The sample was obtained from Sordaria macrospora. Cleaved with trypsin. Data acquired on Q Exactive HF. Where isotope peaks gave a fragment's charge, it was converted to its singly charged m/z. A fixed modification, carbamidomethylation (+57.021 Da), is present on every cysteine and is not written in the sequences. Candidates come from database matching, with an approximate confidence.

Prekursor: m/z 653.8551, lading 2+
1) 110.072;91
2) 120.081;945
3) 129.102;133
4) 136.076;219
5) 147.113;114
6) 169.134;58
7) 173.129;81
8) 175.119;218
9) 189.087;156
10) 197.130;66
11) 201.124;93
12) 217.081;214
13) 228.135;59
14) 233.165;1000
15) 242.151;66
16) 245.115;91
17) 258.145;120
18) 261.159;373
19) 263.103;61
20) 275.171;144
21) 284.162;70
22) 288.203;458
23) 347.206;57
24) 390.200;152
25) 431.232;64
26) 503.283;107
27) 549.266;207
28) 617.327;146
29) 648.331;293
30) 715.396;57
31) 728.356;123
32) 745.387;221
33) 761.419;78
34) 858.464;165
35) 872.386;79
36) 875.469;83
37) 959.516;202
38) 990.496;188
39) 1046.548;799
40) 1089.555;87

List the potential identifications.
FLSTIQNLDQK (prob. 99%)

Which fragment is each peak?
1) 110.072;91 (?)
2) 120.081;945 (Imm-F)
3) 129.102;133 (y1-H2O)
4) 136.076;219 (?)
5) 147.113;114 (y1)
6) 169.134;58 (?)
7) 173.129;81 (int(LS-CO))
8) 175.119;218 (?)
9) 189.087;156 (int(ST))
10) 197.130;66 (?)
11) 201.124;93 (int(LS))
12) 217.081;214 (?)
13) 228.135;59 (int(NL))
14) 233.165;1000 (a2)
15) 242.151;66 (int(IQ))
16) 245.115;91 (?)
17) 258.145;120 (y2-NH3)
18) 261.159;373 (b2)
19) 263.103;61 (?)
20) 275.171;144 (y2)
21) 284.162;70 (?)
22) 288.203;458 (?)
23) 347.206;57 (?)
24) 390.200;152 (y3)
25) 431.232;64 (b4-H2O)
26) 503.283;107 (y4)
27) 549.266;207 (?)
28) 617.327;146 (y5)
29) 648.331;293 (?)
30) 715.396;57 (?)
31) 728.356;123 (y6-NH3)
32) 745.387;221 (y6)
33) 761.419;78 (?)
34) 858.464;165 (y7)
35) 872.386;79 (?)
36) 875.469;83 (?)
37) 959.516;202 (y8)
38) 990.496;188 (?)
39) 1046.548;799 (y9)
40) 1089.555;87 (?)

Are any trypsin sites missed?
Missed cleavages: none.

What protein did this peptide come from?
RRM domain-containing protein (SMACR_00702, A0A8S8ZWS9), residues 139 to 149.

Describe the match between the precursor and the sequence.
Calc. m/z 653.8537, error +2.1 ppm.